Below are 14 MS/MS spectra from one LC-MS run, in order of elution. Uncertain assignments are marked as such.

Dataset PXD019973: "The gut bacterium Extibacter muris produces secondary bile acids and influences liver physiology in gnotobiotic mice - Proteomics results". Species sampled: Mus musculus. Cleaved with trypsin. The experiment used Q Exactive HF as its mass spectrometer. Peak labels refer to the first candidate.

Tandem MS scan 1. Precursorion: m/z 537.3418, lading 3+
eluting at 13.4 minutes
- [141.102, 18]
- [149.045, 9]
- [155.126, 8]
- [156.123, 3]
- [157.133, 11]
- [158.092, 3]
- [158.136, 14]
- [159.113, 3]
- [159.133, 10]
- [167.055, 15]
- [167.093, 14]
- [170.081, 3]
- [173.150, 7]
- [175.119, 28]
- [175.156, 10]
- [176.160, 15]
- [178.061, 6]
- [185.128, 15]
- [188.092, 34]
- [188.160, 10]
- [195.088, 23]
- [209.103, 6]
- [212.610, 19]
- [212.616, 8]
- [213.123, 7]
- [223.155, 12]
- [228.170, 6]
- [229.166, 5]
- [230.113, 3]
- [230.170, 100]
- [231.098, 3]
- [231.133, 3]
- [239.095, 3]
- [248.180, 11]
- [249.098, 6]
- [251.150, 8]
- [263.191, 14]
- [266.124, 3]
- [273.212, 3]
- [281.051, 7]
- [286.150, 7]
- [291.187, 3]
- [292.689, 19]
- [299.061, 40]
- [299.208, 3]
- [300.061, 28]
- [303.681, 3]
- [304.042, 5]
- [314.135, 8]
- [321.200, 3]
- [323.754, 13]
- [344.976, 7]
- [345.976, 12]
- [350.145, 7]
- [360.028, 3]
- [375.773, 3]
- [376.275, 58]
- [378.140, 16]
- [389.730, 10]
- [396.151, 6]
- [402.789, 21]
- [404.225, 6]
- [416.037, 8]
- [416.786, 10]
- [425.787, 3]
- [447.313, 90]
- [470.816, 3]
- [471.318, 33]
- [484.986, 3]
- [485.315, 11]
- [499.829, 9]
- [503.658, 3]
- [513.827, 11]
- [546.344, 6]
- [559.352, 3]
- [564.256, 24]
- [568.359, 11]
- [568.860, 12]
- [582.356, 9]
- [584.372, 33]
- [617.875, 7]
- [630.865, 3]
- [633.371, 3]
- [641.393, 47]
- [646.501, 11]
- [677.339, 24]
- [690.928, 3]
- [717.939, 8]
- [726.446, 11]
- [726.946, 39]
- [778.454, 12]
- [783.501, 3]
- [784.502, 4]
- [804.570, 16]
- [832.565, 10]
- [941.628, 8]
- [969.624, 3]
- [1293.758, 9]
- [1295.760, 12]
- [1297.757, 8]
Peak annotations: no ion series assigned
Possible peptides: unknown

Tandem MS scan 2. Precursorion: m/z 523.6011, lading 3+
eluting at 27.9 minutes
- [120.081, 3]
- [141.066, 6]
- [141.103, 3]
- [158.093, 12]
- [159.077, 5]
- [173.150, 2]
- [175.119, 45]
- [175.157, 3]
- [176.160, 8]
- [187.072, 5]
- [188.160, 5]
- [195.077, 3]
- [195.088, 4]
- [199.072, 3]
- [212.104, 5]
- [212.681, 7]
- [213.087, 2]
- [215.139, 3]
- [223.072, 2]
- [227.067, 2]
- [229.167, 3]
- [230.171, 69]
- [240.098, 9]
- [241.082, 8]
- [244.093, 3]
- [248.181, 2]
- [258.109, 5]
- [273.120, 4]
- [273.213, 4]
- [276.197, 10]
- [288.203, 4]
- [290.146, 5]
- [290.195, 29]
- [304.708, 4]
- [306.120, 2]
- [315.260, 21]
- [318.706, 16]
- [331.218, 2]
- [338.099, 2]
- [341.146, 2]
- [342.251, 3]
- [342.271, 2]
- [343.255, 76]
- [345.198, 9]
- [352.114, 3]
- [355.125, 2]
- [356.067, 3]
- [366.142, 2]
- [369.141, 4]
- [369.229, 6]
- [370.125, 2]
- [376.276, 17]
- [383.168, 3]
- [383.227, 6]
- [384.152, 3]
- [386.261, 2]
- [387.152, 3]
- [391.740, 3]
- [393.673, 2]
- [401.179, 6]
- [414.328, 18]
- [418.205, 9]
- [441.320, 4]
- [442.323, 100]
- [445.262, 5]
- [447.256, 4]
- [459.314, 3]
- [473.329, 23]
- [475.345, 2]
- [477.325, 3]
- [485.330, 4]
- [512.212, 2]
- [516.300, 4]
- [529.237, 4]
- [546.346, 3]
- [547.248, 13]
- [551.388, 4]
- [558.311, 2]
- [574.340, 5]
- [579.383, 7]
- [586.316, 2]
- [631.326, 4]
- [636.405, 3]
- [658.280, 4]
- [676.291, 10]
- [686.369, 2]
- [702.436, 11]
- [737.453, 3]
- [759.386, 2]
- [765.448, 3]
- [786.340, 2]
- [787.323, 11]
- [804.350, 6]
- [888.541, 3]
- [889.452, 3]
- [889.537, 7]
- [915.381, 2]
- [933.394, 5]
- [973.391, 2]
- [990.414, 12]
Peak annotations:
175.12,y1
290.15,y2
418.21,y3
547.25,y4
676.29,y5
804.35,y6
933.39,y7
990.41,y8
343.26,b1
442.32,b2
579.38,b3
290.20,b3 2+
636.41,b4
318.71,b4 2+
765.45,b5
383.23,b5 2+
447.26,b6 2+
158.09,y1-NH3
273.12,y2-NH3
401.18,y3-NH3
529.24,y4-H2O
658.28,y5-H2O
786.34,y6-H2O
787.32,y6-NH3
393.67,y6-H2O 2+
915.38,y7-H2O
973.39,y8-NH3
631.33,b9-H2O 2+
315.26,a1
414.33,a2
551.39,a3
737.45,a5
159.08,GE-CO internal
187.07,GE internal
195.09,HG internal
240.10,EQ-H2O internal
244.09,QD internal
258.11,EQ internal
369.14,EQE-H2O internal
387.15,EQE internal
230.17,whole tag
Possible peptides:
  (tmt)-LVHGEQEEQDR | 0.99
Precursor error: +1.4 ppm; Bond coverage: 10 of 10

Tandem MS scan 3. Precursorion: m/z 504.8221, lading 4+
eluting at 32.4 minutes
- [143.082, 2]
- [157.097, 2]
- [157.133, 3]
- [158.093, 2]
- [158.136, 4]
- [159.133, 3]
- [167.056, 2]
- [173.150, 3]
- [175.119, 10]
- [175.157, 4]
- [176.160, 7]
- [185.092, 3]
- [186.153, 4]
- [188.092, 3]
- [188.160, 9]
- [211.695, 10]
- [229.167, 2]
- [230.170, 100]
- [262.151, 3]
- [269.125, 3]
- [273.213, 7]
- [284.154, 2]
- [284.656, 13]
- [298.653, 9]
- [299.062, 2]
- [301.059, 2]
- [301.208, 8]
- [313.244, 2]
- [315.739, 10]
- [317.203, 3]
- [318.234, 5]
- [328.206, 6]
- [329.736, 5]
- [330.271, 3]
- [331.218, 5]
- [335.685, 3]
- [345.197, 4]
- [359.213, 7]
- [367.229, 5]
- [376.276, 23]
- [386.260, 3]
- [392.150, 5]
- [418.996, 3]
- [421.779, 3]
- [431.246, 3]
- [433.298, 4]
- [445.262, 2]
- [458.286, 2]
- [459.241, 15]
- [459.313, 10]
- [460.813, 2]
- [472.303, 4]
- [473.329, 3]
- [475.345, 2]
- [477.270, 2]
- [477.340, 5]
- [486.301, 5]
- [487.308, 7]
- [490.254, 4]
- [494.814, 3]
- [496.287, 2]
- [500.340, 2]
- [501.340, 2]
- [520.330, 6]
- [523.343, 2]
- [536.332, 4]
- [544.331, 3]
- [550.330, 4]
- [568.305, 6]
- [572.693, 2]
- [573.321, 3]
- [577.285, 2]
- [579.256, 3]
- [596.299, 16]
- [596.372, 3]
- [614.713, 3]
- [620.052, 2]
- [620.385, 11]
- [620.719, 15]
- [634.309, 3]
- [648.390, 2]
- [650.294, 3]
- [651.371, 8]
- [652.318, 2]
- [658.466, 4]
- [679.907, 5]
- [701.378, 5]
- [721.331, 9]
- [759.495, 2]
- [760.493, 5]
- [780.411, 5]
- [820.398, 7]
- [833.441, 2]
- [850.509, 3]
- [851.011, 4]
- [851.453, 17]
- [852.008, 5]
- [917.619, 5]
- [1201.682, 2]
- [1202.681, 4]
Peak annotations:
376.28,y1
917.62,y4
459.31,y4 2+
523.34,y5 2+
679.91,y8 2+
572.69,y9 3+
301.21,b1
658.47,b2
329.74,b2 2+
421.78,b4 2+
486.30,b5 2+
550.33,b6 2+
273.21,a1
230.17,whole tag
Possible peptides:
  (tmt)-AK(tmt)PSEQPSK(tmt)K(tmt) | 0.90
Precursor error: +2.1 ppm; Bond coverage: 6 of 9
Apparently also in the isolation window: (tmt)-DNHVVAAGSMER/3 at m/z 505.59, with y1 175.12, b2 459.24, y5 579.26, b3 596.30, y6 650.29, y7 721.33, y8 820.40

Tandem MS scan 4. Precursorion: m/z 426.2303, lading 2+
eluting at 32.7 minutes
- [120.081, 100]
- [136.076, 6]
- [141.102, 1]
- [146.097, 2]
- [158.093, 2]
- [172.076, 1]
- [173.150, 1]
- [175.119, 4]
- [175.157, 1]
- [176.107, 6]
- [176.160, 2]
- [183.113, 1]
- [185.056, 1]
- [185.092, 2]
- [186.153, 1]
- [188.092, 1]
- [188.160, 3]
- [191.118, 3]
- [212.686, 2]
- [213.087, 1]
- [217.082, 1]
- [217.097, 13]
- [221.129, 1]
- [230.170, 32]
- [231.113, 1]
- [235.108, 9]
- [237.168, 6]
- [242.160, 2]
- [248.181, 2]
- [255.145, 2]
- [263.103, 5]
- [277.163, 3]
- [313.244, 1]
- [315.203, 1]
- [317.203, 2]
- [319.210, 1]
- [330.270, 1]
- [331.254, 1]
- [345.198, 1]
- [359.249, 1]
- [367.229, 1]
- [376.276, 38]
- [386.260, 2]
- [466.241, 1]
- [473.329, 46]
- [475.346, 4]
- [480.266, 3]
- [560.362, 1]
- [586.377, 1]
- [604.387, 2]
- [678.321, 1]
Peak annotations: no ion series assigned
Possible peptides: unknown

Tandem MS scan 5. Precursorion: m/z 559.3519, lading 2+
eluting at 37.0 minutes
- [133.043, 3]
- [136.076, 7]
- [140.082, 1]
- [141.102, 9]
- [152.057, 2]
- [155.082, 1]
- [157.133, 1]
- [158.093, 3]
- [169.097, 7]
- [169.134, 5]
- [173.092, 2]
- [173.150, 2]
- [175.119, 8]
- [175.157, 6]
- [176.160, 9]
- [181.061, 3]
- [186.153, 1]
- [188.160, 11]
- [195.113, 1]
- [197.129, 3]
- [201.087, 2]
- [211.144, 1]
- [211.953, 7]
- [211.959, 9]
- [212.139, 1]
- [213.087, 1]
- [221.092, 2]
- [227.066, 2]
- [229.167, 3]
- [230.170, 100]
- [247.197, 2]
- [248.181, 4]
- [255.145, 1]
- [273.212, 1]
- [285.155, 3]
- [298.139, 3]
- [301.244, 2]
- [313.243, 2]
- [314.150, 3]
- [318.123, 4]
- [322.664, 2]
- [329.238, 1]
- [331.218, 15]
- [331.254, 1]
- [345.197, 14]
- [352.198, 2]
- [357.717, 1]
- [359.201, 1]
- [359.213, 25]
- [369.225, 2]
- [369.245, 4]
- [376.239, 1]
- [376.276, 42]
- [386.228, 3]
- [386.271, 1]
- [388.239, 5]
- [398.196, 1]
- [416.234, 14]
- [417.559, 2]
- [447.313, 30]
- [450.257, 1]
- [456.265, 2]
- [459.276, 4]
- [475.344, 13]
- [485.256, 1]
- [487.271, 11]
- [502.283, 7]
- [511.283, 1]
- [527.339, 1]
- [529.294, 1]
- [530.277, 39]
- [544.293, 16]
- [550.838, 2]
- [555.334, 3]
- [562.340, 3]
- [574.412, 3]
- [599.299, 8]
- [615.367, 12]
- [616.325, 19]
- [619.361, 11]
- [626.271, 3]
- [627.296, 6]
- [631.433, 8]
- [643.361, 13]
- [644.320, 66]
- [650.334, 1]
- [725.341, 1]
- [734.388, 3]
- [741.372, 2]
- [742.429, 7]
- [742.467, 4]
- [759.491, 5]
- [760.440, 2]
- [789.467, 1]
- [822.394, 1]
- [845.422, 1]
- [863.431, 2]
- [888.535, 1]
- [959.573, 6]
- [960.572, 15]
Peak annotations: no ion series assigned
Possible peptides: unidentified

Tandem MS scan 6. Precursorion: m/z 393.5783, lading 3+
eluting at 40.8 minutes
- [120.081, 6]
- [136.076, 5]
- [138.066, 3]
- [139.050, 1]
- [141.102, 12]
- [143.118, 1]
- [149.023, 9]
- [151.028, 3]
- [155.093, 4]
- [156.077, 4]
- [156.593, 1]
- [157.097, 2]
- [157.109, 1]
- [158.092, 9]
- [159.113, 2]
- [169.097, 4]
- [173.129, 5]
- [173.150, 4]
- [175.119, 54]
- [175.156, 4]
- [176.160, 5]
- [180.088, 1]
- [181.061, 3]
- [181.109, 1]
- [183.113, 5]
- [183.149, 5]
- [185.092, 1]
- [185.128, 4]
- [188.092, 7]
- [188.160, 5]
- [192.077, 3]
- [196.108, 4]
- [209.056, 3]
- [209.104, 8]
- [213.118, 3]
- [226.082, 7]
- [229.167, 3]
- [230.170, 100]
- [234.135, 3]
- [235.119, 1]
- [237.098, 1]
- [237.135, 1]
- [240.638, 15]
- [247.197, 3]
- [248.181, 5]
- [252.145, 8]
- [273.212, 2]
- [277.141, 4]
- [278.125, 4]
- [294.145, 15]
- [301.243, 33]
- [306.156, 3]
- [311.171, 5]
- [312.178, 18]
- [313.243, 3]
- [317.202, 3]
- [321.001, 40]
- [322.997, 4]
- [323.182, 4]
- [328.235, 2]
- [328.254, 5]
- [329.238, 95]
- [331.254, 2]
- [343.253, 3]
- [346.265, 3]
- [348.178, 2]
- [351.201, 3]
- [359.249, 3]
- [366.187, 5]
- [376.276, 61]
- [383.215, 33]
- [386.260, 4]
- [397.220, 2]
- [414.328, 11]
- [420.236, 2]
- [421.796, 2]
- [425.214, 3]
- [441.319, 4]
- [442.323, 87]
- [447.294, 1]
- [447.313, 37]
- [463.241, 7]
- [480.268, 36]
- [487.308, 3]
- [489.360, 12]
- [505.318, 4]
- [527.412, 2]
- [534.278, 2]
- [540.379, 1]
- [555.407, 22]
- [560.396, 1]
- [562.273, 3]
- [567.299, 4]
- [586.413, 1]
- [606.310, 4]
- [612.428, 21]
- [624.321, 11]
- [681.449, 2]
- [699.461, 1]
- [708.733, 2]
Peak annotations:
175.12,y1
312.18,y2
156.59,y2 2+
383.22,y3
480.27,y4
240.64,y4 2+
567.30,y5
624.32,y6
329.24,b1
442.32,b2
555.41,b3
612.43,b4
699.46,b5
157.11,y1-H2O
158.09,y1-NH3
366.19,y3-NH3
463.24,y4-NH3
606.31,y6-H2O
681.45,b5-H2O
301.24,a1
414.33,a2
527.41,a3
141.10,PA-CO internal
157.10,SP-CO internal
169.10,PA internal
181.11,AH-CO internal
185.09,SP internal
209.10,AH internal
306.16,PAH internal
230.17,whole tag
Possible peptides:
  (tmt)-VILGSPAHR | 0.99
Precursor error: -0.3 ppm; Bond coverage: 8 of 8

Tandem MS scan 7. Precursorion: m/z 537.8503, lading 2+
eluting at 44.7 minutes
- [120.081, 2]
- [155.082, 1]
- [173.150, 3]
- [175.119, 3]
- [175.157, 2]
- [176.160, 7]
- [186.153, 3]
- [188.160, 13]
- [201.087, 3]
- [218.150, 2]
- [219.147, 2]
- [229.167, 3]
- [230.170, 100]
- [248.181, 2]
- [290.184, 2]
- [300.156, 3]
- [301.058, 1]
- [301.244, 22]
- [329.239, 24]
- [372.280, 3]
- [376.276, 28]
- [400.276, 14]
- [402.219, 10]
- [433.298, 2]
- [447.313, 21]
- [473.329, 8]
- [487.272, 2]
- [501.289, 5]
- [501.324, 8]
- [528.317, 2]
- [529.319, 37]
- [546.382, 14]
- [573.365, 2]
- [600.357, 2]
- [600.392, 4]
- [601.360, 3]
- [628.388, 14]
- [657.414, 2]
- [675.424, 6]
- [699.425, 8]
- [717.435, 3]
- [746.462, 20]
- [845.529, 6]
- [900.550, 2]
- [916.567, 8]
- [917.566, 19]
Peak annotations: no ion series assigned
Possible peptides: no reliable match

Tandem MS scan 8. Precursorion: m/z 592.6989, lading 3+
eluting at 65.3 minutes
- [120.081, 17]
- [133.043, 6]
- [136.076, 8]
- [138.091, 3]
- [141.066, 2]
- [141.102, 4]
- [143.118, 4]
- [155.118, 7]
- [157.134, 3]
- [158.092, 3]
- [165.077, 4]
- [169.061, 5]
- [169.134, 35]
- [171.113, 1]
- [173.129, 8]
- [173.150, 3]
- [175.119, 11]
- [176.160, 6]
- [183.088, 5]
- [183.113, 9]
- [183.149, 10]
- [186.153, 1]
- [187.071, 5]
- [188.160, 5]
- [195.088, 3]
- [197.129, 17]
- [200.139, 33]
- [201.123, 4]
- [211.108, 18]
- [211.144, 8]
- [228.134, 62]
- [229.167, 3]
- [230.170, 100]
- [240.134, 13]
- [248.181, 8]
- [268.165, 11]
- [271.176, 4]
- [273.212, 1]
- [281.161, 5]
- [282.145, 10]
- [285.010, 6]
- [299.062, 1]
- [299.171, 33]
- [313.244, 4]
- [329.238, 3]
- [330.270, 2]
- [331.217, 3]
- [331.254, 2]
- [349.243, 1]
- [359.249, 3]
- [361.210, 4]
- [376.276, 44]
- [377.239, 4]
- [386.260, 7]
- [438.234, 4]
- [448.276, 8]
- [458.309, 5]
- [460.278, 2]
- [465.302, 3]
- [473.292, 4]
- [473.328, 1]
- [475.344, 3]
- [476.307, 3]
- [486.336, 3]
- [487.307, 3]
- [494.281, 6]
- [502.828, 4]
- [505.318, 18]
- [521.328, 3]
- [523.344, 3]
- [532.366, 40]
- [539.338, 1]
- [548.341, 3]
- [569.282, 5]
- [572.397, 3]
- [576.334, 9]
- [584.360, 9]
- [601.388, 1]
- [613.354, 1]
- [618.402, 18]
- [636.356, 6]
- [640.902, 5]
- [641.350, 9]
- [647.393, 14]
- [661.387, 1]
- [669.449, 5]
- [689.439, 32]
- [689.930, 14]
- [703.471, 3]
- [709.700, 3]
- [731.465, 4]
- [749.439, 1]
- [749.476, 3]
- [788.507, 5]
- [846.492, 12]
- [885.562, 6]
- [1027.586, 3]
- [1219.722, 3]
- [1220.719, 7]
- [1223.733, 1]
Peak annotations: no ion series assigned
Possible peptides: none found

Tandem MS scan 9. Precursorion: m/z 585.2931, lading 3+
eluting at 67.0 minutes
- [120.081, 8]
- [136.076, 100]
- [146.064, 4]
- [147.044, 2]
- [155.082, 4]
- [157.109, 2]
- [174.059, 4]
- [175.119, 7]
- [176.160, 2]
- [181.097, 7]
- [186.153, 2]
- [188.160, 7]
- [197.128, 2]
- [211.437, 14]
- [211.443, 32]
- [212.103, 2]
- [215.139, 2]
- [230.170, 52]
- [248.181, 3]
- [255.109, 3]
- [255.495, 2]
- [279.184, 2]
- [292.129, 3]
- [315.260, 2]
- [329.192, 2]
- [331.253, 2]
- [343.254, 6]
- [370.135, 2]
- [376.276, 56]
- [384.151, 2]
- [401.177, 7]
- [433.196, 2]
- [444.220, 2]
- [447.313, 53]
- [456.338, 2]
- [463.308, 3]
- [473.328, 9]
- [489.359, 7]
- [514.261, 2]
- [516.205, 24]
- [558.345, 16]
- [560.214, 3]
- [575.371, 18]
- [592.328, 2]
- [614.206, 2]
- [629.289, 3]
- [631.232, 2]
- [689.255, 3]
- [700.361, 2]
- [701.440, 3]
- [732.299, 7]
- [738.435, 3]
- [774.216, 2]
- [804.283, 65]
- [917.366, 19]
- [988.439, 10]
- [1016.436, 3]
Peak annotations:
376.28,y1
447.31,y2
575.37,y3
738.44,y4
174.06,b1
560.21,b4
689.26,b5
804.28,b6
917.37,b7
1016.44,b8
558.35,y3-NH3
146.06,a1
988.44,a8
292.13,YQ internal
401.18,DRE internal
514.26,REDL internal
516.21,DDRE internal
136.08,immonium Y
230.17,whole tag
Possible peptides:
  (ac)-MDDREDLVYQAK(tmt) | 0.99
Precursor error: +1.1 ppm; Bond coverage: 9 of 11

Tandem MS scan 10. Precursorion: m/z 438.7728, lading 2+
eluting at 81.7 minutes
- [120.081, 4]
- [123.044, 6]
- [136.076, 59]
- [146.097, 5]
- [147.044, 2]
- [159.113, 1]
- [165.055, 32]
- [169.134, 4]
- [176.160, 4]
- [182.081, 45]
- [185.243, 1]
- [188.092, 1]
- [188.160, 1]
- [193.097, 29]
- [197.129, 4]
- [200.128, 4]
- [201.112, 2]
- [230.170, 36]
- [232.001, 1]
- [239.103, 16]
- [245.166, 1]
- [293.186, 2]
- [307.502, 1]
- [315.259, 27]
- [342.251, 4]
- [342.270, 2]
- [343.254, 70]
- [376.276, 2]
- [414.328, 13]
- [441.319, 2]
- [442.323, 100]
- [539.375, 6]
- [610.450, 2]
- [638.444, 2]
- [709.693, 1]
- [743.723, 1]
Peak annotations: no ion series assigned
Possible peptides: unassigned

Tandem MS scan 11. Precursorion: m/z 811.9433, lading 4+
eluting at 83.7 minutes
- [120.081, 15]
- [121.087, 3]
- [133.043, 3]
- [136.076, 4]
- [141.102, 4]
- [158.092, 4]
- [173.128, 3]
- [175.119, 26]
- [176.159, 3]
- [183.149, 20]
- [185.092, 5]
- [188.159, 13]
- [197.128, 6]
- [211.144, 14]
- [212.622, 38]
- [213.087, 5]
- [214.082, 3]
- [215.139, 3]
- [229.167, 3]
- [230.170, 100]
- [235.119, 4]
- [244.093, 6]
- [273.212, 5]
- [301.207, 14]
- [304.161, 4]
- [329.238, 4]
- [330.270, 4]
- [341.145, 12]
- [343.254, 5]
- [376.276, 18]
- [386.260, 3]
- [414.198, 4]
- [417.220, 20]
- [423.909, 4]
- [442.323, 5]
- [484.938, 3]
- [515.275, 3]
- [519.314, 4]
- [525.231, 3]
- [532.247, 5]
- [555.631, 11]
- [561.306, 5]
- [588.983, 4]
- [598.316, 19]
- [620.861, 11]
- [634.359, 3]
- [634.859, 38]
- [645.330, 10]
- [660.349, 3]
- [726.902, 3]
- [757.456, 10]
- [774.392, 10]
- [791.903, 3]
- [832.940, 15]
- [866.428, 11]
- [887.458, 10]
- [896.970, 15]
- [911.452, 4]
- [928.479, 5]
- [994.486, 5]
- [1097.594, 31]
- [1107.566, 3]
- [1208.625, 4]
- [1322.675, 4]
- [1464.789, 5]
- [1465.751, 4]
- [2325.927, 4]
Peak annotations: no ion series assigned
Possible peptides: not identified

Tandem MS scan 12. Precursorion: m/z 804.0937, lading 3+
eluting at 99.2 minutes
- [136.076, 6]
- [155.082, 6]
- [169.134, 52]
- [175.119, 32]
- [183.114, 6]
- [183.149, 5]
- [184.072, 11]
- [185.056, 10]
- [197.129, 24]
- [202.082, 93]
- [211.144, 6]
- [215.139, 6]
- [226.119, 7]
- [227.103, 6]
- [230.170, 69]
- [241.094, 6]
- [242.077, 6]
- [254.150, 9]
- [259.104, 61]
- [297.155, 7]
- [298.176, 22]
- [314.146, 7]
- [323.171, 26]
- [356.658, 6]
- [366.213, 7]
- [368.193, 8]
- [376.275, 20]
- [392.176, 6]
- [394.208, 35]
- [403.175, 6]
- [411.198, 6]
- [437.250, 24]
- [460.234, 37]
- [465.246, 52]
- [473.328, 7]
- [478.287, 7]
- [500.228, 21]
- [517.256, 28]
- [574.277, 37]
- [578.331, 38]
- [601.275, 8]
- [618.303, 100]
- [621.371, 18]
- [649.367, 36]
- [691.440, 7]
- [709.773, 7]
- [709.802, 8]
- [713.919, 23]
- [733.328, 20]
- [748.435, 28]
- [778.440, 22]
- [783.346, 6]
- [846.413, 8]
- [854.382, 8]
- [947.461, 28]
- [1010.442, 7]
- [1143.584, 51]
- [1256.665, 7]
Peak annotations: no ion series assigned
Possible peptides: unknown

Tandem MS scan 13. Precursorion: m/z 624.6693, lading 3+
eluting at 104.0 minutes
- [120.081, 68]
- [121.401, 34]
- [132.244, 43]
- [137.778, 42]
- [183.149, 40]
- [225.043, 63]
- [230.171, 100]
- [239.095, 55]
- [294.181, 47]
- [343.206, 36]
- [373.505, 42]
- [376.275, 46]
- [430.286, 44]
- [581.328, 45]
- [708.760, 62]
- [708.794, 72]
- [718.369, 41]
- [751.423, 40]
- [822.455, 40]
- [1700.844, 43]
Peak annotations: no ion series assigned
Possible peptides: none found

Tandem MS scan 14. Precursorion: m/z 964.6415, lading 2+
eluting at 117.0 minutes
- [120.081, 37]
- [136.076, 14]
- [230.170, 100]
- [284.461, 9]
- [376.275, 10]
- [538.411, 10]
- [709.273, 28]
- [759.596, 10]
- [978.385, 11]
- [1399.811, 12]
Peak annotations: no ion series assigned
Possible peptides: unassigned